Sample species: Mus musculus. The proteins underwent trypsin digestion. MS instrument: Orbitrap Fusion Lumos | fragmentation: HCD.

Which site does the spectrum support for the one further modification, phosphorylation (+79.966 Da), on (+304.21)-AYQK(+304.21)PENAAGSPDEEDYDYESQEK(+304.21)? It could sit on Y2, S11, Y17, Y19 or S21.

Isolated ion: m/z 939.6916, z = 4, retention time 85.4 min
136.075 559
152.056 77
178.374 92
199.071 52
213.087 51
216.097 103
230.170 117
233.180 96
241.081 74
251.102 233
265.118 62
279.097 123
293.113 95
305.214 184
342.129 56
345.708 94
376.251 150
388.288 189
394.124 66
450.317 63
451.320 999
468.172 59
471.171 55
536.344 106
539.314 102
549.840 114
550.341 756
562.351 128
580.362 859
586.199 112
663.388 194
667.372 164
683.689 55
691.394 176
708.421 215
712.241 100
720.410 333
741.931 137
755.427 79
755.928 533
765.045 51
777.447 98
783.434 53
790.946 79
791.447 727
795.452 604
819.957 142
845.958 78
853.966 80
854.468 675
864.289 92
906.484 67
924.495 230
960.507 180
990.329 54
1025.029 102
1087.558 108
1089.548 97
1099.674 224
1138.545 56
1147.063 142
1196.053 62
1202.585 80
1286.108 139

The site is S11, that is, (+304.21)-AYQK(+304.21)PENAAGS(+79.97)PDEEDYDYESQEK(+304.21). Agreement with b15^2 at 1138.545 and b16^2 at 1196.053 is found for S11 but not for Y17. ion(s): y6 at 1087.558, b16^2 at 1196.053 and y7 at 1202.585 | fits: S11 | does not fit: Y19. On the basis of b4^2 at 550.341, b8^2 at 755.928 and b9^2 at 791.447, the site that fits is S11, not Y2.

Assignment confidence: 99%
Matched peaks: 451.320 -> y1, 580.362 -> y2, 708.421 -> y3, 795.452 -> y4, 924.495 -> y5, 1087.558 -> y6, 1202.585 -> y7, 376.251 -> b1, 539.314 -> b2, 667.372 -> b3, 1099.674 -> b4, 550.341 -> b4^2, 663.388 -> b6^2, 720.410 -> b7^2, 755.928 -> b8^2, 791.447 -> b9^2, 819.957 -> b10^2, 1138.545 -> b15^2, 1196.053 -> b16^2, 562.351 -> y2-H2O, 691.394 -> y3-NH3, 345.708 -> y3-H2O^2, 777.447 -> y4-H2O, 906.484 -> y5-H2O, 854.468 -> b11-H3PO4^2, 960.507 -> b13-H3PO4^2, 1025.029 -> b14-H3PO4^2, 1089.548 -> b15-H3PO4^2, 1147.063 -> b16-H3PO4^2, 1286.108 -> b18-H3PO4^2, 213.087 -> int. PD, 216.097 -> int. SQ, 251.102 -> int. DY-CO, 265.118 -> int. YE-CO, 279.097 -> int. DY, 293.113 -> int. YE, 342.129 -> int. PDE, 394.124 -> int. DYD, 471.171 -> int. PDEE, 586.199 -> int. PDEED, 136.075 -> Imm-Y, 305.214 -> tag ion